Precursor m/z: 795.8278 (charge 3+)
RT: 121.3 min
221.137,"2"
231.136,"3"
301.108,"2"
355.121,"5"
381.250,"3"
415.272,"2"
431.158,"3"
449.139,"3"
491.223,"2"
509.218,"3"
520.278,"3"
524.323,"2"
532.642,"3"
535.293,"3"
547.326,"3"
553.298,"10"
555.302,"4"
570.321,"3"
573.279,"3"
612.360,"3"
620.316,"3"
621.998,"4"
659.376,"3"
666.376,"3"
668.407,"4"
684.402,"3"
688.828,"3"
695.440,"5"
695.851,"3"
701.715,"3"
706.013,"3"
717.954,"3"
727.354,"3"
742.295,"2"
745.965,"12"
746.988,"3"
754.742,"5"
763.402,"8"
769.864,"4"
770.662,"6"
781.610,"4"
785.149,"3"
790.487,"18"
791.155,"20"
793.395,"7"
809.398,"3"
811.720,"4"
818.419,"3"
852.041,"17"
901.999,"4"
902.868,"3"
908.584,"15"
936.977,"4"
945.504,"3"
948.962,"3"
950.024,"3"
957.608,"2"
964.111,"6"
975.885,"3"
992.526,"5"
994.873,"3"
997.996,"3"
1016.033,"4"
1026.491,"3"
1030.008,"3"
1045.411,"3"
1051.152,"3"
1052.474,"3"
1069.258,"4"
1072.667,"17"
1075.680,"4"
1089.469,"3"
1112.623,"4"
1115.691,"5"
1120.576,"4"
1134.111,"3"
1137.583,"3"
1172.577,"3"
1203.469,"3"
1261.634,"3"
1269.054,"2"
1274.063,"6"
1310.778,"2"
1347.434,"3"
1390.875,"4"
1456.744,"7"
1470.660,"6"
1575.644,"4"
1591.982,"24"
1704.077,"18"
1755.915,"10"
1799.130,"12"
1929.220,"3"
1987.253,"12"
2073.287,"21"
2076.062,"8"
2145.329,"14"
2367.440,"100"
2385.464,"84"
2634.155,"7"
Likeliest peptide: QLASGLLLVTGPLVLNRVPLRR, probability 90%
Theoretical neutral mass: 2384.4744 Da
Mass error: -5.4 ppm
Protein match: Large ribosomal subunit protein eL6 (RPL6, Q02878)
Location: 167-188
Order not shown by the fragments: Q1-L2, S4-G5, L8-V9, G11-R22
Peak annotations: 524.32 y4-NH3 | 553.30 b6-NH3 | 570.32 b6 | 666.38 b7-NH3 | 695.44 y12^2 | 745.97 y13^2 | 852.04 y15^2 | 908.58 y16^2 | 1072.67 y20^2 | 1799.13 y16-NH3 | 1929.22 y17 | 2073.29 y19 | 2385.46 p

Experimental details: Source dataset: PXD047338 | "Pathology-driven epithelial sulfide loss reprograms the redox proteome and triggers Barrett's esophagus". The biological material was derived from Homo sapiens. Experimental condition: material: esophageal biopsy. The digesting enzyme was trypsin. Acquired on timsTOF Pro 2.